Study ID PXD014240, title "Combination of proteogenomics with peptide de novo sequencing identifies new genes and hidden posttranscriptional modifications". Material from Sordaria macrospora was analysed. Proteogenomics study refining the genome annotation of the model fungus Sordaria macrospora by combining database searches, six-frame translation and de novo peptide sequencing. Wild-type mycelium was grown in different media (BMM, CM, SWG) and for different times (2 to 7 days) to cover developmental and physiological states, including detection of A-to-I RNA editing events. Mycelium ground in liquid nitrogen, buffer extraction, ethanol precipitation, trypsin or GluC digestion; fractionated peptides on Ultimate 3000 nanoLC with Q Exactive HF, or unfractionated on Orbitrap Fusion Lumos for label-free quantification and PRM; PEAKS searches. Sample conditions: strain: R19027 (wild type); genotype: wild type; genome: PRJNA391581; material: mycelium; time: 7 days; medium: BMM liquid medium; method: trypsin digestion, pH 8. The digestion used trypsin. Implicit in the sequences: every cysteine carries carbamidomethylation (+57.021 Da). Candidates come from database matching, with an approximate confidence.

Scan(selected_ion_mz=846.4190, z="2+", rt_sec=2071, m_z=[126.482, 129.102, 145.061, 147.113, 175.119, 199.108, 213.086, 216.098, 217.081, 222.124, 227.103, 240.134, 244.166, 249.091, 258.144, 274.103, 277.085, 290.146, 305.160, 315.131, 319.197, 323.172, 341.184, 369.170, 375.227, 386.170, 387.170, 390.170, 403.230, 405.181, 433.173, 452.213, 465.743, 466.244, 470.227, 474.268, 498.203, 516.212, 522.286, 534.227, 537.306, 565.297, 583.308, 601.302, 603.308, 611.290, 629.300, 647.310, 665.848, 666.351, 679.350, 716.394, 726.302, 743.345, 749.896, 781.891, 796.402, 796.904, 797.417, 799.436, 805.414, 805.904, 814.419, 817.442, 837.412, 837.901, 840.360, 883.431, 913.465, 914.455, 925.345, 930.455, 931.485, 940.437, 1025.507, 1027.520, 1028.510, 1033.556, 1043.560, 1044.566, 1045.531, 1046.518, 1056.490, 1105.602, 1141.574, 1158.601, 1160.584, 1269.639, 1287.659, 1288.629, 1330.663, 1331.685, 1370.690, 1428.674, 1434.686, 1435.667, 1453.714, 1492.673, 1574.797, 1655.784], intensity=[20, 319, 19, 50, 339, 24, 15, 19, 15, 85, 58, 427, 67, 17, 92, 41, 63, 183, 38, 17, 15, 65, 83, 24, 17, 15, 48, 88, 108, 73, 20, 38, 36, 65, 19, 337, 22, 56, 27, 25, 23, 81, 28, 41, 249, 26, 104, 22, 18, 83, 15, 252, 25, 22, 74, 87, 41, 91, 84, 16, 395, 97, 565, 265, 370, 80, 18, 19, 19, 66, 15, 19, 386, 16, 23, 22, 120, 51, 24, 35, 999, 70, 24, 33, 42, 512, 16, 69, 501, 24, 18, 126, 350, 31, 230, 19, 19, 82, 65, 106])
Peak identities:
ion	m/z
y(1)	175.119
internal NT	216.098
b(2)-H2O	240.134
internal M(ox)E-CO	249.091
b(2)	258.144
internal M(ox)E	277.085
y(2)	290.146
b(3)-CH4SO	341.184
b(3)-H2O	387.170
internal M(ox)EL	390.170
y(3)	403.230
b(3)	405.181
y(8)²⁺	466.244
b(4)-CH4SO	470.227
y(4)	474.268
b(4)-H2O	516.212
b(4)	534.227
b(5)-CH4SO	583.308
y(5)	603.308
b(5)-H2O	629.300
b(5)	647.310
y(6)	716.394
b(6)-H2O	743.345
y(13)-CH4SO²⁺	749.896
y(13)²⁺	781.891
y(7)-H2O	799.436
precursor-CH4SO²⁺	814.419
y(7)	817.442
precursor-H2O²⁺	837.412
precursor-NH3²⁺	837.901
y(8)-H2O	913.465
y(8)-NH3	914.455
y(8)	931.485
y(9)-H2O	1027.520
y(9)-NH3	1028.510
y(9)	1045.531
y(10)-NH3	1141.574
y(10)	1158.601
y(11)-H2O	1269.639
y(11)	1287.659
y(12)-CH4SO	1370.690
y(12)	1434.686
b(13)-CH4SO	1453.714
What it could be: {"EKM(ox)ELNNTLEAIDR": 0.99}
Theoretical neutral mass: 1690.8196 Da; Precursor mass error: +2.3 ppm; Share of listed intensity explained: 72%; Bonds covered: 13 of 13; Protein: EDC4-like protein pdc1 beta-propeller domain-containing protein (SMACR_04128, A0A8S8ZG54); Protein positions: 1531-1544; Species: Sordaria macrospora; Order not fixed by the main ion series: none